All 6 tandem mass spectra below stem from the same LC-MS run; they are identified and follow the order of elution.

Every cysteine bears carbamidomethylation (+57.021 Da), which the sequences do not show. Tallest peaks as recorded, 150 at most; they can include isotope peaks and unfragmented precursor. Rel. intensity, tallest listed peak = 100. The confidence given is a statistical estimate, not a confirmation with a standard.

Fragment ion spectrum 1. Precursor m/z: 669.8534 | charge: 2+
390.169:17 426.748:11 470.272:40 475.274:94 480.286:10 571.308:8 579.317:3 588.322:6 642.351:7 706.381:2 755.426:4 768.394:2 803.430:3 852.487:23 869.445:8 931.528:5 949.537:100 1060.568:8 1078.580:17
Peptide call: YPEPPLATPPEK - 99%
Monoisotopic mass: 1337.6867 Da
Precursor error: +4.1 ppm
Peak annotations: [(571.31, "y5"), (642.35, "y6"), (755.43, "y7"), (852.49, "y8"), (426.75, "y8++"), (949.54, "y9"), (475.27, "y9++"), (1078.58, "y10"), (588.32, "y11++"), (390.17, "b3"), (768.39, "b7"), (869.45, "b8"), (931.53, "y9-H2O"), (1060.57, "y10-H2O"), (579.32, "y11-H2O++"), (480.29, "int(PPLAT)")]

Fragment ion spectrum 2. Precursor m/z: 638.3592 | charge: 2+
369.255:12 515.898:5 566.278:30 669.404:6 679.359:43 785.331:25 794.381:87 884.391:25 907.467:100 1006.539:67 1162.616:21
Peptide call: LGVVLDIYNNR - 99%
Monoisotopic mass: 1274.6983 Da
Precursor error: +4.4 ppm
Peak annotations: [(566.28, "y4"), (679.36, "y5"), (794.38, "y6"), (907.47, "y7"), (1006.54, "y8"), (1162.62, "y10"), (369.26, "b4")]

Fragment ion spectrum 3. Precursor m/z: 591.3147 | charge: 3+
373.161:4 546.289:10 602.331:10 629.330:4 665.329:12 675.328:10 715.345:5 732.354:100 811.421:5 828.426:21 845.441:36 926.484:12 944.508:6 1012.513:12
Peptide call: VINAFGPEVIGENVEGK - 90%
Monoisotopic mass: 1770.9152 Da
Precursor error: +4.0 ppm
Peak annotations: [(546.29, "y5"), (675.33, "y6"), (732.35, "y7"), (845.44, "y8"), (944.51, "y9"), (602.33, "b6"), (828.43, "b8")]

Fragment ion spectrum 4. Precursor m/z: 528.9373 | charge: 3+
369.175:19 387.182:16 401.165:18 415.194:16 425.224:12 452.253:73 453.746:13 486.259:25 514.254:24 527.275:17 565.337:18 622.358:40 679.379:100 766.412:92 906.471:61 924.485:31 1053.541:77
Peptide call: VEDGIFGTSGGIGFTK - 99%
Monoisotopic mass: 1583.7831 Da
Precursor error: +4.4 ppm
Peak annotations: [(452.25, "y4"), (565.34, "y5"), (622.36, "y6"), (679.38, "y7"), (766.41, "y8"), (924.49, "y10"), (401.17, "b4"), (514.25, "b5"), (425.22, "y9-H2O++"), (906.47, "y10-H2O"), (1053.54, "y11-H2O"), (527.28, "y11-H2O++"), (486.26, "a5")]

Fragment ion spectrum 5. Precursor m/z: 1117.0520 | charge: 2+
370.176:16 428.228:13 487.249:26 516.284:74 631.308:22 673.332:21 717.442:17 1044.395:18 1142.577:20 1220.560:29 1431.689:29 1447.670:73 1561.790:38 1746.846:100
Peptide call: ATTNVWLQVEGQQFDPNASK - 90%
Monoisotopic mass: 2232.0811 Da
Precursor error: +3.7 ppm
Peak annotations: [(516.28, "y5"), (631.31, "y6"), (1220.56, "y11"), (1447.67, "y13"), (1746.85, "y15"), (487.25, "b5"), (673.33, "b6"), (1142.58, "b10"), (370.18, "b4-H2O"), (428.23, "int(WLQ)")]

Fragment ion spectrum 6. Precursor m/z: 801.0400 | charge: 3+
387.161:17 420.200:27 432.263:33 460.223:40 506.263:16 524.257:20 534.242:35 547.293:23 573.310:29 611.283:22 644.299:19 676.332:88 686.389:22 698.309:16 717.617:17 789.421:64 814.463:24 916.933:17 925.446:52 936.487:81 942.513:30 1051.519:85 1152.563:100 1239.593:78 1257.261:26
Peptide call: GLM[Oxidation]SFPLDGNNSTDFIEDWVK - 90%
Monoisotopic mass: 2400.0944 Da
Precursor error: +1.6 ppm
Peak annotations: [(432.26, "y3"), (547.29, "y4"), (676.33, "y5"), (789.42, "y6"), (936.49, "y7"), (1051.52, "y8"), (1152.56, "y9"), (1239.59, "y10"), (925.45, "y16++"), (916.93, "y16-NH3++"), (534.24, "b5-H2O"), (611.28, "int(PLDGNN)")]

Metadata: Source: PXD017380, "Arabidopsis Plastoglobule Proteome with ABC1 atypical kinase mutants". Origin (species): Arabidopsis thaliana. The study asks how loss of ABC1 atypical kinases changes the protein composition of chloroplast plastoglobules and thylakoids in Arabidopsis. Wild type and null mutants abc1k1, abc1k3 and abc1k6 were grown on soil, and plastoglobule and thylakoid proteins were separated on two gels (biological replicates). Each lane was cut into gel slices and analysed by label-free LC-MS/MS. Proteolytic enzyme: trypsin. Data acquired on Q Exactive.